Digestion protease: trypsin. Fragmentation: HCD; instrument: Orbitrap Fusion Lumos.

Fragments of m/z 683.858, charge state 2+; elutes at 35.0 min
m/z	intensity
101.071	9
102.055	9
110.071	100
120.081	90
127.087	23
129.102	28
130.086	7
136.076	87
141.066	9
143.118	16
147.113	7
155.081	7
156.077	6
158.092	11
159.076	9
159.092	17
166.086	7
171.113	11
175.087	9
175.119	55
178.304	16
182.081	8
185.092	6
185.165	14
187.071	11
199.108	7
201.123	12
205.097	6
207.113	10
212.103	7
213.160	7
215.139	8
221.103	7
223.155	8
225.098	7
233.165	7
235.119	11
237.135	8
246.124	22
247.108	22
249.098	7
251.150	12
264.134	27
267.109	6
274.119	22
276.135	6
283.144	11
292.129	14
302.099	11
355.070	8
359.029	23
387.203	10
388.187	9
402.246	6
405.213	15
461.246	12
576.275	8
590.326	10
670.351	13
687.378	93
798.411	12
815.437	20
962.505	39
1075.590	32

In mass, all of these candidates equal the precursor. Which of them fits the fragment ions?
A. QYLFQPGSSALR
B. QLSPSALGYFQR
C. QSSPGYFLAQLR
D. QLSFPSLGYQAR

Which one? A, QYLFQPGSSALR. Counting the matched b and y ions gives 8 for A, 1 for B, 1 for C and 1 for D.

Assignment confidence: 0.99
Peak identities: 101.071 is a1 | 120.081 is immonium F | 127.087 is internal PG-CO | 136.076 is immonium Y | 141.066 is internal SA-H2O | 155.081 is internal PG | 158.092 is y1-NH3 | 159.076 is internal SA | 175.119 is y1 | 264.134 is a2 | 274.119 is b2-H2O | 276.135 is internal FQ | 292.129 is b2 | 387.203 is b3-H2O | 388.187 is b3-NH3 | 405.213 is b3 | 590.326 is y6 | 670.351 is y7-NH3 | 687.378 is y7 | 798.411 is y8-NH3 | 815.437 is y8 | 962.505 is y9 | 1075.590 is y10